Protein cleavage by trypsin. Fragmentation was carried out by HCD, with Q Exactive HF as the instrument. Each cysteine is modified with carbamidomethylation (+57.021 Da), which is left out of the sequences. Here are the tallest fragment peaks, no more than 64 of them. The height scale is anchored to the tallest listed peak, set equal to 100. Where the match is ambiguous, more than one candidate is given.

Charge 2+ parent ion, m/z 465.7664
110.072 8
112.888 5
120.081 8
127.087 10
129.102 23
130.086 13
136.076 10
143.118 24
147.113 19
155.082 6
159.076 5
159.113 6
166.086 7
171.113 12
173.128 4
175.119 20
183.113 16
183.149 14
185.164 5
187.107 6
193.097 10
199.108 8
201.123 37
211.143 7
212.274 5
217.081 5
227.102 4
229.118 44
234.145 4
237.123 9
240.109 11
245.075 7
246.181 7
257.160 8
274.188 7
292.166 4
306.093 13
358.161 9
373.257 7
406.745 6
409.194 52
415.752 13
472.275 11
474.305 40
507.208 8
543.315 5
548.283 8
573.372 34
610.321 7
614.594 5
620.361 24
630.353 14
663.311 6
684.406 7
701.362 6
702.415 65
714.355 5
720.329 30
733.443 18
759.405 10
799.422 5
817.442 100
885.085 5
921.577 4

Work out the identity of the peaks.
y1+ +R 175.12, y2+ +V 274.19, y3+ +V 373.26, y4+ +T 474.31, y5+ +V 573.37, y6+ +E 702.42, y7+ +D 817.44, b2+ +ID 229.12, b3+ +E 358.16, y2-NH3+ 257.16, y6-H2O+ 684.41, a2+ 201.12, DE-CO internal 217.08, DE internal 245.08

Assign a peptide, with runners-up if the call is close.
#1 IDEVTVVR | 99%

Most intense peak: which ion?
The peak at m/z 817.442 is assigned to y7+, which represents the last 7 residues (DEVTVVR), charge 1+.

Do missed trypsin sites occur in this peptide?
There are none.

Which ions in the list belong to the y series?
y1, y2, y3, y4, y5, y6 and y7.